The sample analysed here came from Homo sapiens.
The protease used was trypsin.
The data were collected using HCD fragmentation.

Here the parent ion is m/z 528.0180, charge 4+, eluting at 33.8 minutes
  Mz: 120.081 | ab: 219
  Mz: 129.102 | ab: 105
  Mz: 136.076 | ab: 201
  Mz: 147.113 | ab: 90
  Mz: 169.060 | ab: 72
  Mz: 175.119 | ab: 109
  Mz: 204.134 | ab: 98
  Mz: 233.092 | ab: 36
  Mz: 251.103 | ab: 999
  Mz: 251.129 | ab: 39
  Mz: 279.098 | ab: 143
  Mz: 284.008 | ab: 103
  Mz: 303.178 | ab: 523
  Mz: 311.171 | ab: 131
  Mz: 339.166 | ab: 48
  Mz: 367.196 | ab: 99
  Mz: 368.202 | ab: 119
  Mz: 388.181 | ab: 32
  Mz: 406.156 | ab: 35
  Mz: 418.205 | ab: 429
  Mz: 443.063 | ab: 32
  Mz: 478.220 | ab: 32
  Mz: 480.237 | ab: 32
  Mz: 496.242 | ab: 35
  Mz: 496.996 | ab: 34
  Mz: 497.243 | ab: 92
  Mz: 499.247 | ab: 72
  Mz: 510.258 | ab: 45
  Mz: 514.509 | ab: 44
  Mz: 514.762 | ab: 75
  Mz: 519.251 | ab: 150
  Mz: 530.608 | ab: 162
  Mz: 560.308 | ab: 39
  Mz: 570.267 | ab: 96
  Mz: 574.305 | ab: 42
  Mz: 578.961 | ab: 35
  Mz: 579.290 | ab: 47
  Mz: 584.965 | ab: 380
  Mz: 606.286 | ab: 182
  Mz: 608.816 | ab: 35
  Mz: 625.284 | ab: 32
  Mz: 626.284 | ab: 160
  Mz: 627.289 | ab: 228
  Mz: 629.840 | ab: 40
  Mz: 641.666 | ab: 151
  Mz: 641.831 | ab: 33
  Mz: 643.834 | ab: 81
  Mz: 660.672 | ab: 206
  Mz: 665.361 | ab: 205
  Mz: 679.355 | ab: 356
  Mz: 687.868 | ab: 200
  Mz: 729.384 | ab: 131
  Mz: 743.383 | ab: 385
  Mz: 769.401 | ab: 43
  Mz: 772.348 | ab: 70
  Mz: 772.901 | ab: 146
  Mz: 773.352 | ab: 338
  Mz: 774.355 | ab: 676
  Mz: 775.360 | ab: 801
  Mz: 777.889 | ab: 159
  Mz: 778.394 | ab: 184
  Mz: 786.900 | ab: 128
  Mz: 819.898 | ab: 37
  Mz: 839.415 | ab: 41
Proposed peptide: EGGLYFERRPVAQSTDGAR
Estimated confidence: secure, 99%
Elemental formula: C90H141N29O30; Calculated mass: 2108.0399 Da; Matched intensity: 38%; From protein: SPRY domain-containing SOCS box protein 2 (SPSB2, Q99619); Protein positions: 61-79; Taxon: Homo sapiens; Observed mass: 2108.043 Da; Order taken from the database: G3-L4, F6-Q13, G17-A18
Explained peaks:
m/z 120.081: imm F
m/z 136.076: imm Y
m/z 169.060: b2-18
m/z 175.119: y1
m/z 251.129: y5-18^2+
m/z 303.178: y3
m/z 339.166: b4-18
m/z 388.181: internal AQST
m/z 418.205: y4
m/z 519.251: y5
m/z 530.608: y14^3+
m/z 584.965: y15^3+
m/z 606.286: y6
m/z 641.666: y17^3+
m/z 643.834: b11-18^2+
m/z 660.672: y18^3+
m/z 679.355: b12-18^2+
m/z 743.383: b13-18^2+
m/z 786.900: b14-18^2+